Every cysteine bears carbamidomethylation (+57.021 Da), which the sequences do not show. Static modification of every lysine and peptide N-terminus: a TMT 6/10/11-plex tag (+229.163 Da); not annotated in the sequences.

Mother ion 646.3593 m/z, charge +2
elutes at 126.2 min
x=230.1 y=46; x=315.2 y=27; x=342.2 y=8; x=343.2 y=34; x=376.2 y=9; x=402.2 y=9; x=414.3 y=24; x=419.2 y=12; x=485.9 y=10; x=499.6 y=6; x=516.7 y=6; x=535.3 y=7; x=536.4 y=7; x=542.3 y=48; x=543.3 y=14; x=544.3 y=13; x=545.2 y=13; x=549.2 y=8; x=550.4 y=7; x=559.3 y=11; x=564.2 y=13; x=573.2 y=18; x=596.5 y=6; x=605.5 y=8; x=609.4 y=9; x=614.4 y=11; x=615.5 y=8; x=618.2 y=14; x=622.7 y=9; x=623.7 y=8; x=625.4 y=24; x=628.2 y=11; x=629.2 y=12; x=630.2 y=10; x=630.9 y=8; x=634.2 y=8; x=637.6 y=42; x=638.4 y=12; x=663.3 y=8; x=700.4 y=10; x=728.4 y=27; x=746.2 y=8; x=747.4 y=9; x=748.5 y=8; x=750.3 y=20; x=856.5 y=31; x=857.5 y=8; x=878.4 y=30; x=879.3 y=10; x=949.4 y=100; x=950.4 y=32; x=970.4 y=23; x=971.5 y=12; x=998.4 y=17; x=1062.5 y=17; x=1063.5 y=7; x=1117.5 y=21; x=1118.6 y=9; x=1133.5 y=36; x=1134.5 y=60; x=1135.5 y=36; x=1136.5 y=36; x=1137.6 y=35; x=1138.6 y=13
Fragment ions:
564.2 y4
750.3 y5 +W
878.4 y6 +Q
949.4 y7 +A
343.2 b1 +I
414.3 b2 +A
542.3 b3 +Q
728.4 b4 +W
856.5 b5 +Q
970.4 b6 +N
1117.5 b7 +F
419.2 y3-NH3
315.2 a1
700.4 a4
637.6 precursor-H2O++
543.3 b3 isotope
857.5 b5 isotope
879.3 y6 isotope
950.4 y7 isotope
971.5 b6 isotope
1118.6 b7 isotope
Plausible peptides:
1. IAQWQNFR - almost certain
Calculated monoisotopic mass: 1290.7036 Da
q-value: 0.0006
Protein: Alpha-2-macroglobulin-P (A2m, Q6GQT1)
Position in protein: 181-188
Protein's organism: Mus musculus

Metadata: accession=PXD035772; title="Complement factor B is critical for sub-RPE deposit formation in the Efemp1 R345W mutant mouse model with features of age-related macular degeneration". The analysed material came from Mus musculus. Enzyme used for proteolysis: trypsin. Precursors were fragmented using CID; instrument: Orbitrap Fusion Lumos. The fragment scans are low resolution (about ±0.5 m/z).